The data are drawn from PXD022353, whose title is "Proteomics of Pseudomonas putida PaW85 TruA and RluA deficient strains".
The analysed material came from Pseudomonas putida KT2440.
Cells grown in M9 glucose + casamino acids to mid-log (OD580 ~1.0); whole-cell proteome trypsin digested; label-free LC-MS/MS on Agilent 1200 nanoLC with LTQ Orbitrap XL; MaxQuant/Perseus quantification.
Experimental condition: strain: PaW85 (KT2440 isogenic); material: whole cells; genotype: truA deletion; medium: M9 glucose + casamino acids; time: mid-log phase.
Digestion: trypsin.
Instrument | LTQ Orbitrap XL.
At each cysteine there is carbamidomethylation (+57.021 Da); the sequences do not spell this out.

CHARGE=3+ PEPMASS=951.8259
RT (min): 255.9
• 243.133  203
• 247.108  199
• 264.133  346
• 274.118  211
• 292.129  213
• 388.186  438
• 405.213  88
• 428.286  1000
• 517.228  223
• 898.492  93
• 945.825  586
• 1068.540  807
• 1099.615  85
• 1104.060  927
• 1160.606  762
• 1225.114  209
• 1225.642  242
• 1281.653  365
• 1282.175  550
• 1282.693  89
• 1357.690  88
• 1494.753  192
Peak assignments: 428.29 = y(4) | 1357.69 = y(12) | 1494.75 = y(13) | 1068.54 = y(19)(2+) | 1104.06 = y(20)(2+) | 1160.61 = y(21)(2+) | 1225.11 = y(22)(2+) | 1281.65 = y(23)(2+) | 292.13 = b(2) | 405.21 = b(3) | 274.12 = b(2)-H2O | 388.19 = b(3)-NH3 | 517.23 = b(4)-NH3 | 264.13 = a(2) | 945.83 = p-H2O(3+) | 243.13 = LE internal
Peptide call: QYLELAGQTLLEHSLDCFLGHPALK (0.45); or QYLELAGQTILEHSLDCFLGHPALK (0.45)